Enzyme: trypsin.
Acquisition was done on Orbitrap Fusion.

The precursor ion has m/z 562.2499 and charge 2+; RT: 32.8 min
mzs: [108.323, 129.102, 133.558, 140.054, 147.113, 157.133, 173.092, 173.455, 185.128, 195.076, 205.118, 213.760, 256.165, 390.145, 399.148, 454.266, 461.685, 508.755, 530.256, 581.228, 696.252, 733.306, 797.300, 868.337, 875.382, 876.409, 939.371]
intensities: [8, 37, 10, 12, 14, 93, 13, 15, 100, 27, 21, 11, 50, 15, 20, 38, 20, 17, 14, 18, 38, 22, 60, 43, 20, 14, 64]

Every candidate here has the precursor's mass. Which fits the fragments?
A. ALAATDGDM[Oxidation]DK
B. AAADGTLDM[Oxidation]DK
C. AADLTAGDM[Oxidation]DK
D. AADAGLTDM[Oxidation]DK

ALAATDGDM[Oxidation]DK, choice A.

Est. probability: 0.99
What each peak is: y1-H2O 129.102, y1 147.113, a2 157.133, internal AT 173.092, b2 185.128, b3 256.165, y7-H2O++ 390.145, y7++ 399.148, p-CH4SO++ 530.256, y5 581.228, y6 696.252, y7 797.300, y8 868.337, y9 939.371